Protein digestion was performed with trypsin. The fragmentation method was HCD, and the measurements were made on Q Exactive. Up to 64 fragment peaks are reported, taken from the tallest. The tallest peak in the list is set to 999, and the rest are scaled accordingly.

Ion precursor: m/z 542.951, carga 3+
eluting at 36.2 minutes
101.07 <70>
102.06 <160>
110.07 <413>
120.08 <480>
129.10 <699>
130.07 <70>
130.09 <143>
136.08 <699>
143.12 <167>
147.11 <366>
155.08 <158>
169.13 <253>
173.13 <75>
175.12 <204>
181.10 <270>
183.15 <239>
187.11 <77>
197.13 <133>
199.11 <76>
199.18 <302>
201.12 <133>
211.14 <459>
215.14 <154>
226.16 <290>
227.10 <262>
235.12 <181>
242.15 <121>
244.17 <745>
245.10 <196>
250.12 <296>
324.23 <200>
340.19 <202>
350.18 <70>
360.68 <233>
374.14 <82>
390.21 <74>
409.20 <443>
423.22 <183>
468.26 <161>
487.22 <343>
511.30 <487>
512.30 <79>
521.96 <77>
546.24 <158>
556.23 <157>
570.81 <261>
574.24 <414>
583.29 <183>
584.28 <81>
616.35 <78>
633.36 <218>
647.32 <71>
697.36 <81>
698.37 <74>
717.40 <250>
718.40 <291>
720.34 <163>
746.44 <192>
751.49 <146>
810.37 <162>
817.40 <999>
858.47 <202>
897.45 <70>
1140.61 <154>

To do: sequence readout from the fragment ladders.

Precursor m/z 542.951 at 3+ works out to 1625.831 Da neutral mass.

y-ion series, C-terminus onward, starting at 19.018 (water plus a proton):
y1 147.11: +128.09 = K
y2 244.17: +97.06 = P
y4 468.26: +224.09 = possibly H + S (order not shown)
y5 583.29: +115.03 = D
y6 720.34: +137.05 = H
y7 817.40: +97.06 = P
y? 1140.61: +323.21 = a gap that this step does not resolve
Step from the last y ion to MH+: 486.23 = a gap that this step does not resolve

The b series is read from the N-terminus and starts from a proton (1.007):
b2 245.10: +244.09 = possibly M(+15.99) + P (order not shown)
b3 374.14: +129.04 = E
b4 487.22: +113.08 = L/I
b5 584.28: +97.06 = P
b6 697.36: +113.08 = L/I

Given the precursor mass, the b ion at 697.36 and the y ion at 817.40 break bonds that are 113.09 apart: L/I

Together the steps give {244.09}ELPLLPHD{224.09}PK, with each open stretch written as its mass. Leu and Ile weigh the same, so both are written L.

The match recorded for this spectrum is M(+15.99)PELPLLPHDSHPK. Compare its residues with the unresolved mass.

244.09: M(+15.99)P, 244.088 by calculation
224.09: SH, 224.091 by calculation
Whole peptide: calculated 1625.824 Da, measured 1625.831.

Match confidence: 99%
Fragment matches:
y1	147.11
y2	244.17
y4	468.26
y5	583.29
y6	720.34
y6++	360.68
y7	817.40
y7++	409.20
y10	1140.61
y10++	570.81
b2	245.10
b3	374.14
b4	487.22
b5	584.28
b6	697.36
y1-H2O	129.10
y1-NH3	130.09
y2-H2O	226.16
b2-CH4SO	181.10
b4-CH4SO	423.22
b7-CH4SO	746.44
int. LPL	324.23
int. PEL	340.19
int. PHDSH	574.24
imm(E)	102.06
imm(H)	110.07